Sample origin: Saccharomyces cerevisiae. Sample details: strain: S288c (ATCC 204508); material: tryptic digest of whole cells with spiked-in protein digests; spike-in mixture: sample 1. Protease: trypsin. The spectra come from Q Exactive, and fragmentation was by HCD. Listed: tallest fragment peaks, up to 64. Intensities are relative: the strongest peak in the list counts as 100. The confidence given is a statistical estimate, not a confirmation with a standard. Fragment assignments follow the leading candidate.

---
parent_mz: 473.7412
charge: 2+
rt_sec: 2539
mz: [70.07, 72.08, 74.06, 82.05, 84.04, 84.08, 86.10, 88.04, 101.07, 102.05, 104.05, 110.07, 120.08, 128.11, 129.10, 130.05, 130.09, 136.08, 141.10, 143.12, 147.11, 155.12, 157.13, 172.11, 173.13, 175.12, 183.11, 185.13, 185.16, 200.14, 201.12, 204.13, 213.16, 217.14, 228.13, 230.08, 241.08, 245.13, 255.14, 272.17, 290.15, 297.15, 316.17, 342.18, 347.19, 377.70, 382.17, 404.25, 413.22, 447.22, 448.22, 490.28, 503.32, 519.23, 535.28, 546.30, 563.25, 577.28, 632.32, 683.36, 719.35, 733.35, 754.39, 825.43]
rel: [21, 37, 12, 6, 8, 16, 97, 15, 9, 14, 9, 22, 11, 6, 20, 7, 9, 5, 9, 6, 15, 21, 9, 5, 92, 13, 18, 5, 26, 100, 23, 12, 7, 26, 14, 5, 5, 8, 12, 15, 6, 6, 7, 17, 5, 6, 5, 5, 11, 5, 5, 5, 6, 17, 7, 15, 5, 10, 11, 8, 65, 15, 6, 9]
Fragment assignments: 175.12: y1+, 272.17: y2+, 519.23: y4+, 632.32: y5+, 719.35: y6+, 228.13: b2+, 255.14: y2-NH3+, 297.15: b3-H2O+, 200.14: a2+, 70.07: immonium P, 86.10: immonium L/I
First choice: NISISC(+57.02)PR
How sure: 0.99
Mods: carbamidomethylation on C6; Formula: C38H67N13O13S; Precursor error: -2.5 ppm; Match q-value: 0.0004; Protein match: Nucleolar complex protein 14 (NOP14, Q99207); Protein positions: 375-382; Residues whose order the peaks leave open: N1-I2, S5-C6